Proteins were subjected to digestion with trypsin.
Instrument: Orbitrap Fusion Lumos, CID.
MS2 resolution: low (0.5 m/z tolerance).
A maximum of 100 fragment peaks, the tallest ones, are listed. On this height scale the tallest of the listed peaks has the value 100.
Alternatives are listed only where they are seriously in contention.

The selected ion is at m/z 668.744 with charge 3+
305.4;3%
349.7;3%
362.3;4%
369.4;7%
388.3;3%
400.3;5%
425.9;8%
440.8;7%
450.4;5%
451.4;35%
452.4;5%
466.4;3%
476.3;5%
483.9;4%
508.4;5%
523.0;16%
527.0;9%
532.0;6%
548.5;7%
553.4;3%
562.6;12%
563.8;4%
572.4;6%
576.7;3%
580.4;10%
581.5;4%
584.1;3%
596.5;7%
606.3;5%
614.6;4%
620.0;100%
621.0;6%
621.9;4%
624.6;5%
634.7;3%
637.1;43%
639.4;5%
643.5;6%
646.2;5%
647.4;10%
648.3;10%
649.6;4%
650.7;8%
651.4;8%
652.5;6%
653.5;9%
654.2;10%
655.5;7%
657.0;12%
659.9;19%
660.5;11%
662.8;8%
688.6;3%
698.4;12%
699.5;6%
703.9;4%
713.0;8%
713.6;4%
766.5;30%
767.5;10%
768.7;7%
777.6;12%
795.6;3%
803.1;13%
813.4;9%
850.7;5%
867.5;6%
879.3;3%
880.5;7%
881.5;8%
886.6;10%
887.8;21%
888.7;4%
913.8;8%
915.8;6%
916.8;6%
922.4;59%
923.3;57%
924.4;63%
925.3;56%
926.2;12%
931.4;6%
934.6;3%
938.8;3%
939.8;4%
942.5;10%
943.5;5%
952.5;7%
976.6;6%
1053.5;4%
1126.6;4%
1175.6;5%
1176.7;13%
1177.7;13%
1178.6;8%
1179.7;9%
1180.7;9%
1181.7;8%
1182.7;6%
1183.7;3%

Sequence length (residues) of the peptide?
10 residues.

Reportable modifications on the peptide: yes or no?
Yes, namely a TMTpro tag on the N-terminus, a TMTpro tag on K1 and a TMTpro tag on K10.

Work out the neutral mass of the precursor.
Subtract 1.00728 from the m/z and multiply the result by 3: 2003.210 Da.

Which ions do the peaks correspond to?
- 451.4: y1 +K(+304.21)
- 580.4: y2 +E
- 766.5: y4 +VS
- 881.5: y5 +D
- 952.5: y6 +A
- 1053.5: y7 +T
- 850.7: b2 +(+304.21)-K(+304.21)I
- 425.9: b2(2+)
- 527.0: b4(2+) +TT
- 562.6: b5(2+) +A
- 620.0: b6(2+) +D
- 713.0: b8(2+) +VS
- 777.6: b9(2+) +E
- 660.5: b7-18(2+)
- 662.8: p-18(3+)
- 452.4: y1 M+1
- 581.5: y2 M+1
- 767.5: y4 M+1

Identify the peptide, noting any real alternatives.
(+304.21)-K(+304.21)ITTADVSEK(+304.21)
ID confidence: 0.99
Runners-up: none